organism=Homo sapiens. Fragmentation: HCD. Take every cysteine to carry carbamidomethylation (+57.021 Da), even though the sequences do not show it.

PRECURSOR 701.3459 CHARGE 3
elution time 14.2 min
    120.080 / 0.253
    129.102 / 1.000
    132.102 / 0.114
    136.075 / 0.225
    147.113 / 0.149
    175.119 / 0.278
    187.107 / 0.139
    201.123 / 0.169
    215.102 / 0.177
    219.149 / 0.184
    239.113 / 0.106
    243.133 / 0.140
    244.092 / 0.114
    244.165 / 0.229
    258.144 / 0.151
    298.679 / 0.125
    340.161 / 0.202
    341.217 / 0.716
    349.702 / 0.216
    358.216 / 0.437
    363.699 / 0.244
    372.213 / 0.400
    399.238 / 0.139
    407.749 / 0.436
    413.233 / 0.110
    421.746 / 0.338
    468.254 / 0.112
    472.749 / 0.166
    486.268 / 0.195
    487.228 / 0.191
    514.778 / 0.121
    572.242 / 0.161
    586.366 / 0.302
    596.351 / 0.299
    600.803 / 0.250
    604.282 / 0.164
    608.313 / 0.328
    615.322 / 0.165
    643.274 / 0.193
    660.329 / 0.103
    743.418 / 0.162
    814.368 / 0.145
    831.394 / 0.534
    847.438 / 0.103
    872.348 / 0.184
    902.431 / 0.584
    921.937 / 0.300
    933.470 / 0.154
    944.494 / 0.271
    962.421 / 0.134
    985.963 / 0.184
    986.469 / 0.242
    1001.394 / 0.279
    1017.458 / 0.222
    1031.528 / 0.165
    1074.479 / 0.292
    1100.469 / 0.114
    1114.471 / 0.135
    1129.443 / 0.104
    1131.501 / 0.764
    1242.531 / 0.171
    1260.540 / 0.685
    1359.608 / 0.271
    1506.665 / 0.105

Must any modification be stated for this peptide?
Modifications to report: none.

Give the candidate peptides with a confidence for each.
1. KKTTHFVEGGDAGNREDQI (prob. 0.99)

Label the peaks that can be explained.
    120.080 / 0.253 imm(F)
    129.102 / 1.000 b2++
    132.102 / 0.114 y1
    136.075 / 0.225 unassigned
    147.113 / 0.149 unassigned
    175.119 / 0.278 unassigned
    187.107 / 0.139 unassigned
    201.123 / 0.169 unassigned
    215.102 / 0.177 unassigned
    219.149 / 0.184 unassigned
    239.113 / 0.106 int TH
    243.133 / 0.140 y2-NH3
    244.092 / 0.114 int DQ
    244.165 / 0.229 unassigned
    258.144 / 0.151 unassigned
    298.679 / 0.125 b5++
    340.161 / 0.202 int TTH
    341.217 / 0.716 b3-NH3
    349.702 / 0.216 unassigned
    358.216 / 0.437 unassigned
    363.699 / 0.244 b6-NH3++
    372.213 / 0.400 b6++
    399.238 / 0.139 unassigned
    407.749 / 0.436 unassigned
    413.233 / 0.110 b7-NH3++
    421.746 / 0.338 b7++
    468.254 / 0.112 int KTTH
    472.749 / 0.166 unassigned
    486.268 / 0.195 b8++
    487.228 / 0.191 int TTHF
    514.778 / 0.121 b9++
    572.242 / 0.161 unassigned
    586.366 / 0.302 unassigned
    596.351 / 0.299 b5
    600.803 / 0.250 b11++
    604.282 / 0.164 unassigned
    608.313 / 0.328 unassigned
    615.322 / 0.165 unassigned
    643.274 / 0.193 unassigned
    660.329 / 0.103 y5
    743.418 / 0.162 b6
    814.368 / 0.145 y7-NH3
    831.394 / 0.534 y7
    847.438 / 0.103 unassigned
    872.348 / 0.184 unassigned
    902.431 / 0.584 y8
    921.937 / 0.300 b17++
    933.470 / 0.154 unassigned
    944.494 / 0.271 unassigned
    962.421 / 0.134 unassigned
    985.963 / 0.184 b18++
    986.469 / 0.242 b18++ isotope
    1001.394 / 0.279 unassigned
    1017.458 / 0.222 y9
    1031.528 / 0.165 unassigned
    1074.479 / 0.292 y10
    1100.469 / 0.114 unassigned
    1114.471 / 0.135 y11-NH3
    1129.443 / 0.104 unassigned
    1131.501 / 0.764 y11
    1242.531 / 0.171 y12-H2O
    1260.540 / 0.685 y12
    1359.608 / 0.271 y13
    1506.665 / 0.105 unassigned

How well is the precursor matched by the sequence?
theoretical_mz=701.3469; error=-1.4 ppm.

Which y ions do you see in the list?
y1, y5, y7, y8, y9, y10, y11, y12 and y13.

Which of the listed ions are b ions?
b2, b5, b6, b7, b8, b9, b11, b17 and b18.

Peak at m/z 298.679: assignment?
At m/z 298.679 the ion is b5++, which denotes the first 5 residues (KKTTH), charge 2+.